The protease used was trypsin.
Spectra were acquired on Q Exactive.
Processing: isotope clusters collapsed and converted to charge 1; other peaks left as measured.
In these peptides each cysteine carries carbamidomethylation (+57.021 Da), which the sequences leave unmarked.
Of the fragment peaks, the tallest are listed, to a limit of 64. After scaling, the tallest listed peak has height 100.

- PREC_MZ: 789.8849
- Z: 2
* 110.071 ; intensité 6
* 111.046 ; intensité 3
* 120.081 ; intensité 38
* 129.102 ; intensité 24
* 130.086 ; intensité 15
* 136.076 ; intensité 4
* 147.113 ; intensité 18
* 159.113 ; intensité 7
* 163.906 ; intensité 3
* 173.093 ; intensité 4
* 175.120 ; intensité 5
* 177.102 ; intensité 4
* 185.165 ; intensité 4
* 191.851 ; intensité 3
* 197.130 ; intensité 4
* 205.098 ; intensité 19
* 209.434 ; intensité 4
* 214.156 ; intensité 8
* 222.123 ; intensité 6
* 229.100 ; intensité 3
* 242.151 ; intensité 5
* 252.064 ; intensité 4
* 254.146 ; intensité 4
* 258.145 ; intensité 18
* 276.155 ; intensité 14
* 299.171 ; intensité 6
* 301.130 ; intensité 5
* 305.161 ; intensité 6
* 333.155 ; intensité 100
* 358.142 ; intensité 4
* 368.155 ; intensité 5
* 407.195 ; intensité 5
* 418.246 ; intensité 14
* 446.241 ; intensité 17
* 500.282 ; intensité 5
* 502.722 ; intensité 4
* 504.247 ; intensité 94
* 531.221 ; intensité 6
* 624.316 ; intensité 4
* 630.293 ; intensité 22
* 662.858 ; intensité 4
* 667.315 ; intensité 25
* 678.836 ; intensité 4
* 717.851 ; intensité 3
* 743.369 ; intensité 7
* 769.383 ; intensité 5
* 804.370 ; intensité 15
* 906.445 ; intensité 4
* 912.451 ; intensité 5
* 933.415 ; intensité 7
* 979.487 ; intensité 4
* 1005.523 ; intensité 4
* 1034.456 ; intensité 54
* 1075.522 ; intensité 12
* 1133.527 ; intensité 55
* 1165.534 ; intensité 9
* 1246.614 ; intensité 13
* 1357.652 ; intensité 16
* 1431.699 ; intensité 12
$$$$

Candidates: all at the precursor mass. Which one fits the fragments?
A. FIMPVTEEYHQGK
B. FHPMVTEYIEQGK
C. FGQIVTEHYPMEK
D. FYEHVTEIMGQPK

Answer: C

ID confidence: 99%
Labelled peaks:
110.071 immonium H
120.081 immonium F
129.102 y1-H2O
130.086 y1-NH3
136.076 immonium Y
147.113 y1
177.102 a2
205.098 b2
214.156 internal QI-CO
229.100 internal PM
242.151 internal QI
258.145 y2-H2O
276.155 y2
299.171 internal GQI
301.130 internal HY
305.161 a3
333.155 b3
358.142 internal PME
368.155 internal TEH
407.195 y3
418.246 a4
446.241 b4
504.247 y4
531.221 internal TEHY
667.315 y5
678.836 y11-H2O++
804.370 y6
912.451 b8
933.415 y7
1034.456 y8
1075.522 b9
1133.527 y9
1246.614 y10
1357.652 y11-NH3
1431.699 y12